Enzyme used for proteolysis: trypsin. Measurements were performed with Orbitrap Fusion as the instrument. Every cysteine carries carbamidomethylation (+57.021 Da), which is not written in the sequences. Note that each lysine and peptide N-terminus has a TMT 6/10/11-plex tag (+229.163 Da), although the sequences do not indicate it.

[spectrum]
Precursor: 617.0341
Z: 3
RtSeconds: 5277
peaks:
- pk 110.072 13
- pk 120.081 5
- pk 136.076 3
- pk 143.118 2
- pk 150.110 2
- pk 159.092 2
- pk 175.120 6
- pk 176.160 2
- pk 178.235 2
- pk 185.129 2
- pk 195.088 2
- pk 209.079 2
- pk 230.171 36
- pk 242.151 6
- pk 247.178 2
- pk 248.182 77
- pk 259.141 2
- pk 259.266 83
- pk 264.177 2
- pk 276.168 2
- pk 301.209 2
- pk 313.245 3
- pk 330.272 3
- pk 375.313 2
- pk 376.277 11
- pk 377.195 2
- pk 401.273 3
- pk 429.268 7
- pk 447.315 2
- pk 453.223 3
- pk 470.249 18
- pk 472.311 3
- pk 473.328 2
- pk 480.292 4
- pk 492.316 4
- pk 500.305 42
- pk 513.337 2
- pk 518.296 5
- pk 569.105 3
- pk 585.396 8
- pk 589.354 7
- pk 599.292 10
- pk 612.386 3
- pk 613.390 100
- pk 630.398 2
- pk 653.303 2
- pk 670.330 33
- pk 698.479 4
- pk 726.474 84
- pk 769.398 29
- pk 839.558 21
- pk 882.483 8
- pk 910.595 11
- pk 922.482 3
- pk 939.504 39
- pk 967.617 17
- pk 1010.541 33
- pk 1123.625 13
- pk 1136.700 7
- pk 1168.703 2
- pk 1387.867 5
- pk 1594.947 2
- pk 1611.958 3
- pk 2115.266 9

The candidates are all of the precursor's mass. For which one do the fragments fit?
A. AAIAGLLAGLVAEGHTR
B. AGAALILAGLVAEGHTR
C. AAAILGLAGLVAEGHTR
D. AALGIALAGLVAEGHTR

Best fit: B

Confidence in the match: 99%
Explained peaks: 110.072 H immonium; 175.120 y1; 185.129 int(AL); 195.088 int(GH); 230.171 tag ion; 242.151 int(LAG); 259.141 y2-17; 276.168 y2; 301.209 b1; 401.273 a3; 429.268 b3; 453.223 y4-17; 470.249 y4; 472.311 a4; 500.305 b4; 585.396 a5; 599.292 y5; 613.390 b5; 653.303 y6-17; 670.330 y6; 698.479 a6; 726.474 b6; 769.398 y7; 839.558 b7; 882.483 y8; 910.595 b8; 922.482 y9-17; 939.504 y9; 967.617 b9; 1010.541 y10; 1123.625 y11